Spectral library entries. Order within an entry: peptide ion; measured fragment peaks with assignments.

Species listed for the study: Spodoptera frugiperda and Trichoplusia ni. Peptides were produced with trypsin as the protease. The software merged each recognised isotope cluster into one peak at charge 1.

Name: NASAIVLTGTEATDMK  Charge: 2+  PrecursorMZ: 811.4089
120.081|12
121.826|8
123.388|10
138.291|10
140.489|10
147.389|20
147.396|17
159.113|17
175.119|11
178.232|69
186.087|56 (b2)
191.623|12
211.495|12
255.109|28 (b3-H2O)
278.155|18 (y2)
313.718|13
326.147|75 (b4-H2O)
344.156|22 (b4)
355.549|13
379.380|13
457.243|17 (b5)
565.264|21 (y5)
718.333|16
852.381|54 (y8)
876.402|21
953.423|89 (y9)
1061.483|25
1066.509|68 (y10)
1067.527|18
1165.576|73 (y11)
1287.568|100
P(correct): 99%